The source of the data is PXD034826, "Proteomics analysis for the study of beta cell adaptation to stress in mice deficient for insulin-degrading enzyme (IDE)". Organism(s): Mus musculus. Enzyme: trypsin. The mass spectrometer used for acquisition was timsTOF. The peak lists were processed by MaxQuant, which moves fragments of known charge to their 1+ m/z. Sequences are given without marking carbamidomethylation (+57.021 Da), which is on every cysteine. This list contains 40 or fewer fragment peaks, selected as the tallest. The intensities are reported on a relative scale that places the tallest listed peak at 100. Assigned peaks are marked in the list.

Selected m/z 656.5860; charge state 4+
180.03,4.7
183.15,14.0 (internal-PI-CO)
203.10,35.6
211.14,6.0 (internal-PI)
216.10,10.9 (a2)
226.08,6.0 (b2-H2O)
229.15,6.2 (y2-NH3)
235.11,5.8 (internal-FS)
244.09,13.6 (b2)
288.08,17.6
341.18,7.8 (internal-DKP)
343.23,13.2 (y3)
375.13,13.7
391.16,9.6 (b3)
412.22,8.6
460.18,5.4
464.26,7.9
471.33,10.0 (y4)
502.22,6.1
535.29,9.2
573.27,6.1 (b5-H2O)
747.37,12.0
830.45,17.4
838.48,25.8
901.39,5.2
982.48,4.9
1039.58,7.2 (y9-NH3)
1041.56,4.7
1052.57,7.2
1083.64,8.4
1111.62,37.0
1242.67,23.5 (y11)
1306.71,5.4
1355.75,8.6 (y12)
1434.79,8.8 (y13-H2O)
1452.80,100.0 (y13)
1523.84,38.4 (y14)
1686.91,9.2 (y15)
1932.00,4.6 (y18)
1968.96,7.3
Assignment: NEFSITGSTYAPIGEVQKDDKPVK, probability 90%
Molecular formula: C116H183N29O40; Calculated mass: 2622.3177 Da; Cleavages seen: 10 of 23; Taxon: Mus musculus; Specificity: one end was not made by the enzyme; Order taken from the database: N1-E2, S4-T6, G7-T9, G14-D20, P22-K24